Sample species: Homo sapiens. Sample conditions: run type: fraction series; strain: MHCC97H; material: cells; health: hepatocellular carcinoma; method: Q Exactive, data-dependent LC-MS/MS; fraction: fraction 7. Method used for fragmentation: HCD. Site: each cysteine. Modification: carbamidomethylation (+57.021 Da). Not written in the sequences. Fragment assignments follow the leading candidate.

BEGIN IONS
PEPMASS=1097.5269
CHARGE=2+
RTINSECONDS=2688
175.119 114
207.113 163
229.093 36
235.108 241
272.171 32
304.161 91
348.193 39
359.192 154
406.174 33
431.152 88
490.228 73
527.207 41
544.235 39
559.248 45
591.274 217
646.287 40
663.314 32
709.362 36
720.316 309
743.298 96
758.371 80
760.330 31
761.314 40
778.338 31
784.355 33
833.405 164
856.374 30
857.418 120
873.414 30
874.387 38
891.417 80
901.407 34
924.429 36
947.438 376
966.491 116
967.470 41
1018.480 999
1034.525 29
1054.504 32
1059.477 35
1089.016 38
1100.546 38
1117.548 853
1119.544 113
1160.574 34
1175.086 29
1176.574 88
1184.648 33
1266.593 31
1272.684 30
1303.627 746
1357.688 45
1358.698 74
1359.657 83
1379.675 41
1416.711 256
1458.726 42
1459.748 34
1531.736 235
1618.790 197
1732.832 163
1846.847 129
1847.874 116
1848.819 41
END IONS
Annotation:
- y1 +R, 175.119
- y2 +E, 304.161
- y4 +GE, 490.228
- y5 +T, 591.274
- y6 +E, 720.316
- y7 +I, 833.405
- y8 +N, 947.438
- y9 +A, 1018.480
- y10 +V, 1117.548
- y11 +W, 1303.627
- y12 +L, 1416.711
- y13 +D, 1531.736
- y14 +S, 1618.790
- y15 +N, 1732.832
- y16 +N, 1846.847
- b2 +SF, 235.108
- b3 +I, 348.193
- b6 +NNS, 663.314
- b7 +D, 778.338
- b8 +L, 891.417
- b10 +WV, 1176.574
- b5-NH3, 559.248
- b6-NH3, 646.287
- b7-H2O, 760.330
- b7-NH3, 761.314
- b8-H2O, 873.414
- b8-NH3, 874.387
- b9-H2O, 1059.477
- a2, 207.113
- precursor-NH3++, 1089.016
- internal NN, 229.093
- internal NNSD, 431.152
Sequences that fit:
1. SFINNSDLWVANIETGEER, high
From protein: Dipeptidyl peptidase 9 (DPP9, Q86TI2)
Position in protein: 202-220
Organism: Homo sapiens
Observed mass: 2193.039 Da
Stretches of unproven order: S1-F2, G16-E17